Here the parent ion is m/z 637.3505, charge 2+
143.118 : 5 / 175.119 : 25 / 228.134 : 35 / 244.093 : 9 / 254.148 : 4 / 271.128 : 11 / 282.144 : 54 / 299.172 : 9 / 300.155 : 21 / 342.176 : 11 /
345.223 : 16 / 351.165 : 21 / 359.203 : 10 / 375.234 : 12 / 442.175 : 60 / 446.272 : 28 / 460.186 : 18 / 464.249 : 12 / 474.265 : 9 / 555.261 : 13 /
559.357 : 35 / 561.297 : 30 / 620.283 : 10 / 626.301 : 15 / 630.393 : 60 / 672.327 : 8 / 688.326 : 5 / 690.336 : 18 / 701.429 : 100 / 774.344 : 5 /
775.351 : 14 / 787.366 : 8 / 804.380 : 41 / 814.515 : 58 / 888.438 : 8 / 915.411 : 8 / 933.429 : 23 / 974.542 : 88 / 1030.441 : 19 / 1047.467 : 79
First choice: [Carbamyl]-QKC[Carbamidomethyl]LAALASLR (confidence 0.90)
Mods: carbamylation on the N-terminus and carbamidomethylation on C3; Elemental formula: C53H96N18O16S; Monoisotopic mass: 1272.6972 Da; Mass error: -8.5 ppm; Share of listed intensity explained: 40%; Bond coverage: 8 of 10; From protein: Interleukin enhancer-binding factor 3 (ILF3, Q12906); Organism: Homo sapiens; Residues whose order the peaks leave open: Q1-K2, S9-L10
Labelled peaks:
143.118 : 5 "unassigned" / 175.119 : 25 "y1" / 228.134 : 35 "unassigned" / 244.093 : 9 "unassigned" / 254.148 : 4 "unassigned" / 271.128 : 11 "unassigned" / 282.144 : 54 "unassigned" / 299.172 : 9 "unassigned" / 300.155 : 21 "unassigned" / 342.176 : 11 "unassigned" /
345.223 : 16 "unassigned" / 351.165 : 21 "unassigned" / 359.203 : 10 "unassigned" / 375.234 : 12 "y3" / 442.175 : 60 "unassigned" / 446.272 : 28 "y4" / 460.186 : 18 "unassigned" / 464.249 : 12 "unassigned" / 474.265 : 9 "unassigned" / 555.261 : 13 "unassigned" /
559.357 : 35 "y5" / 561.297 : 30 "unassigned" / 620.283 : 10 "unassigned" / 626.301 : 15 "unassigned" / 630.393 : 60 "y6" / 672.327 : 8 "unassigned" / 688.326 : 5 "unassigned" / 690.336 : 18 "unassigned" / 701.429 : 100 "y7" / 774.344 : 5 "unassigned" /
775.351 : 14 "unassigned" / 787.366 : 8 "unassigned" / 804.380 : 41 "unassigned" / 814.515 : 58 "y8" / 888.438 : 8 "unassigned" / 915.411 : 8 "unassigned" / 933.429 : 23 "unassigned" / 974.542 : 88 "y9" / 1030.441 : 19 "unassigned" / 1047.467 : 79 "unassigned"

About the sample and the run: The sample was prepared from Homo sapiens. Recorded for this sample: run type: fraction series; strain: Jurkat; material: cell lysate; extract: ubiquitinated peptides (COFRADIC enrichment); method: Q Exactive. The digesting enzyme was trypsin. For these spectra the fragmentation method was HCD.